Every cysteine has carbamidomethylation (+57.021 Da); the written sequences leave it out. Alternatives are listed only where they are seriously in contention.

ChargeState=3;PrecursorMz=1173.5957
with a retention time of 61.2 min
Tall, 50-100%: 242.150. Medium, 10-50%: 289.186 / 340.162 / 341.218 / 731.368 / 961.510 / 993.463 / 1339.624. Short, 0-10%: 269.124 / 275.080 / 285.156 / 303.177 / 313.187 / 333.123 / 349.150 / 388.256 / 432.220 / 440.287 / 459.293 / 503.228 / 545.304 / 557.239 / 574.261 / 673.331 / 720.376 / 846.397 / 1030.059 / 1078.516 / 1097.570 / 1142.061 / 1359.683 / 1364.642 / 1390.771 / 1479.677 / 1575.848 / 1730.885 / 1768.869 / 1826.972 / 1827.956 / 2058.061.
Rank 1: LQVVNCNGNTVFDGELEAGRALTVPQNYAVAAK (0.90)
Mods: only the fixed ones
Calculated mass: 3517.7624 Da
Precursor error: +0.8 ppm
Intensity explained: 60%
Bond coverage: 7 of 32
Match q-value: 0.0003
Precursor neutral mass: 3517.765 Da
What each peak is: 242.150 (b2) | 275.080 (internal NC) | 289.186 (y3) | 313.187 (internal VVN) | 340.162 (internal PQN) | 341.218 (b3) | 349.150 (internal NYA) | 388.256 (y4) | 440.287 (b4) | 459.293 (y5) | 503.228 (internal PQNY) | 574.261 (internal PQNYA) | 673.331 (internal PQNYAV) | 961.510 (y9) | 1078.516 (b20-H2O++)

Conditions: The protein sample was treated with trypsin for digestion. Fragmentation method: HCD.